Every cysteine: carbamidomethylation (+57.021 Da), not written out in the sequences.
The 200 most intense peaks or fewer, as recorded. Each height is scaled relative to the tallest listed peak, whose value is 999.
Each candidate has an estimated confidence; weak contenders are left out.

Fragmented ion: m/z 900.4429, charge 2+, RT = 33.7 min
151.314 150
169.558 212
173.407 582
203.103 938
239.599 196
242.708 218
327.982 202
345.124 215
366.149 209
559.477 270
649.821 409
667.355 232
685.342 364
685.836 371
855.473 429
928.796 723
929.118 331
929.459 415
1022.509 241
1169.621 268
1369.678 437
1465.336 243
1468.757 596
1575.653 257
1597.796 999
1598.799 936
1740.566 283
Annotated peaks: y2 203.103; b9 855.473; b13(2+) 649.821; b14 1369.678; b14(2+) 685.342; b15 1468.757; b16 1597.796; b16+i 1598.799
Best match: RGDGSVGLIDQAEAVEPS (90%)
PTMs: none
Calculated mass: 1798.8697 Da
Error: +0.8 ppm
Share of listed intensity explained: 48%
Backbone bonds with an ion: 5 of 17
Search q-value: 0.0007
Protein match: Ribosome hibernation promoting factor (hpf, A0A0D8FUW9)
Residues: 166-183
Measured neutral mass: 1798.871 Da
Residues whose order the peaks leave open: R1-I9, D10-E13, P17-S18

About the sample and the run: The sample was taken from Ferrimicrobium acidiphilum DSM 19497. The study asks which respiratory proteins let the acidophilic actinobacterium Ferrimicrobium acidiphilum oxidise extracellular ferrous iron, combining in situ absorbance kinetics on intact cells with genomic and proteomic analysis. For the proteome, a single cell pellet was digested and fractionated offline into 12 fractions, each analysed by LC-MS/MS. Recorded for this sample: strain: DSM 19497; material: cells. The proteins underwent trypsin digestion. Instrument and fragmentation method: Orbitrap Fusion, HCD.